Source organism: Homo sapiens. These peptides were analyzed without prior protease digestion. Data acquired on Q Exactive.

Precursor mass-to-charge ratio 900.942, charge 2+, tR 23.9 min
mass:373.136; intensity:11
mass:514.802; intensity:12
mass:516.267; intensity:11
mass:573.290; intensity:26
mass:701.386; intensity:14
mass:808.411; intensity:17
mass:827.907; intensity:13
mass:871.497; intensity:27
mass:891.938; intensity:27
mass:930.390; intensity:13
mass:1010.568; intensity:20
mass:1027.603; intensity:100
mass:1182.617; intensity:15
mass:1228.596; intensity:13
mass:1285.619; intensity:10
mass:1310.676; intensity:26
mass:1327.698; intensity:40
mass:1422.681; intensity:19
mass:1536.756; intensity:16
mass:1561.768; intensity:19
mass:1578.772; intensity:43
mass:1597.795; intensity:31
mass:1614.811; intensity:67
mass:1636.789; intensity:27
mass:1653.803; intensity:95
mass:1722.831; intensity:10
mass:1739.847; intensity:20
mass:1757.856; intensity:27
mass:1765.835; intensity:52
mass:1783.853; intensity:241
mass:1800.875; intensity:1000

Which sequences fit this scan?
GETGEQGDRGIKGHRGF [99%]

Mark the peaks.
* 1800.875 = prec
* 1027.603 = y9
* 1614.811 = y15
* 1578.772 = b15
* 1327.698 = y12
* 1597.795 = y15-NH3
* 891.938 = prec-H2O^2
* 871.497 = y8
* 1310.676 = y12-NH3
* 573.290 = y5
* 1010.568 = y9-NH3
* 1422.681 = b14
* 1561.768 = b15-NH3
* 1182.617 = y11-NH3
* 701.386 = y6
* 1228.596 = b12
* 930.390 = b9
* 516.267 = y4
* 1285.619 = b13

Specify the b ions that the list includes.
b9, b12, b13, b14 and b15.